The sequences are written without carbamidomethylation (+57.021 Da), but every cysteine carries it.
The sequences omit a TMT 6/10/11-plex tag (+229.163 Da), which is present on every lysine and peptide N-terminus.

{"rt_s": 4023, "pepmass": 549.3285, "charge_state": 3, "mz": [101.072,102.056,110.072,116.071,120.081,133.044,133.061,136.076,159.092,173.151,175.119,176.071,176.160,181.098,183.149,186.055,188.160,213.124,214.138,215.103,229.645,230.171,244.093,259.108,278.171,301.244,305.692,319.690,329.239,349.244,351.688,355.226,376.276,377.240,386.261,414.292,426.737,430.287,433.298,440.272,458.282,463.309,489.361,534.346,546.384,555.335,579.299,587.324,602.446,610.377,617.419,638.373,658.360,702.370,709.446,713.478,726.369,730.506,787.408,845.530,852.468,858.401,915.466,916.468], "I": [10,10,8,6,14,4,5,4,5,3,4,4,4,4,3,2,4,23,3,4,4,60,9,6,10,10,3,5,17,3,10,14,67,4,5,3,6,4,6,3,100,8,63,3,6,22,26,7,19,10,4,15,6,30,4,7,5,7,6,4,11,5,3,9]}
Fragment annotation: y1 +K 376.276 | y2 +L 489.361 | y3 +L 602.446 | y4 +Q 730.506 | y5 +D 845.530 | b1 +V 329.239 | b2 +E 458.282 | b3 +P 555.335 | b4 +M(+15.99) 702.370 | b6 +VD 916.468 | y4-NH3 713.478 | b2-H2O 440.272 | b4-CH4SO 638.373 | b6-CH4SO 852.468 | a1 301.244 | a2 430.287 | VD internal 215.103 | DQ internal 244.093 | imm Q 101.072 | imm E 102.056 | cleaved tag 230.171
Sequence: VEPM(+15.99)VDQLLK
Confidence: very strong
Not ruled out: nothing close
Elemental formula: C68[13C]8H130N14[15N]2O21S
Precursor mass error: +6.7 ppm
Matched intensity: 64%
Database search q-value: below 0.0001
Protein's organism: Mus musculus
Residues the ladder does not order: none

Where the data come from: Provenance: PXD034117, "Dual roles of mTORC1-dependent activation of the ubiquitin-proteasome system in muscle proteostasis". Species of origin: Mus musculus. Experimental condition: material: skeletal muscle. Protein cleavage by trypsin. Which instrument? Q Exactive HF.